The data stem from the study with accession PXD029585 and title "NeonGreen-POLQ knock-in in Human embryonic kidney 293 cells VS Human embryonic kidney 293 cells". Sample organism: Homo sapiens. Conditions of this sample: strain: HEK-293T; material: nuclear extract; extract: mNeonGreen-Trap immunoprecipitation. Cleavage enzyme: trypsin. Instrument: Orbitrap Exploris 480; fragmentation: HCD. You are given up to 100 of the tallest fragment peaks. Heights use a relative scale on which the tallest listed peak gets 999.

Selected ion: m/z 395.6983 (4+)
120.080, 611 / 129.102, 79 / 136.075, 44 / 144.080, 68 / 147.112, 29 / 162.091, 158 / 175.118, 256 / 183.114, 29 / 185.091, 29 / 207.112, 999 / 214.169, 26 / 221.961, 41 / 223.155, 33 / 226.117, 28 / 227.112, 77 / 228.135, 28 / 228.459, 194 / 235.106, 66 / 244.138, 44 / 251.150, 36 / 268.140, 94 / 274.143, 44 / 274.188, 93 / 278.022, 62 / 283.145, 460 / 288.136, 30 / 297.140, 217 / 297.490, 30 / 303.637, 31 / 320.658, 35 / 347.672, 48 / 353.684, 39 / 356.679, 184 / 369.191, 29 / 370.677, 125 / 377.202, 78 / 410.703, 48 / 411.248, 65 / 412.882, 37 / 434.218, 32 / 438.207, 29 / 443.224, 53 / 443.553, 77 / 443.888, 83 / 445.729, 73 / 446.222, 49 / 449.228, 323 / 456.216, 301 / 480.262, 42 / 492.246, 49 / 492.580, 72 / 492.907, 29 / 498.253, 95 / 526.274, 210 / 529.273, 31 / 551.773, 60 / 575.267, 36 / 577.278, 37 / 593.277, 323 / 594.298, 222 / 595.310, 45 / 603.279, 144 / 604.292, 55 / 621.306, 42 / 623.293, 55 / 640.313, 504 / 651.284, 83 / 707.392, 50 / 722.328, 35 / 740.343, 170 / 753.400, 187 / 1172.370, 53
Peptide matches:
* SFSRPDHLNS(fo)HVR [fairly confident]
Modified residues: formylation on S10; Theoretical neutral mass: 1578.7651 Da; Mass error: -0.7 ppm; Explained intensity: 51%; Bonds covered: 10 of 12; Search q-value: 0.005; Protein: Myc-associated zinc finger protein (MAZ, P56270); Location: 345-357; Protein's organism: Homo sapiens; Observed mass: 1578.764 Da; Order taken from the database: S3-R4, P5-D6
Fragment matches:
- y1 +R, 175.118
- y2 +V, 274.188
- y3 +H, 411.248
- y4 +S(fo), 526.274
- y5 +N, 640.313
- y5(2+), 320.658
- y6 +L, 753.400
- y6(2+), 377.202
- y7(2+) +H, 445.729
- y7(3+), 297.490
- y9(2+) +PD, 551.773
- y11(3+) +SR, 449.228
- y12(3+) +F, 498.253
- b2 +SF, 235.106
- y5-17, 623.293
- y10-17(2+), 621.306
- a2, 207.112
- internal-HL-28, 223.155
- internal-LN, 228.135
- internal-SR, 244.138
- internal-HL, 251.150
- internal-SRPD, 456.216
- imm. F, 120.080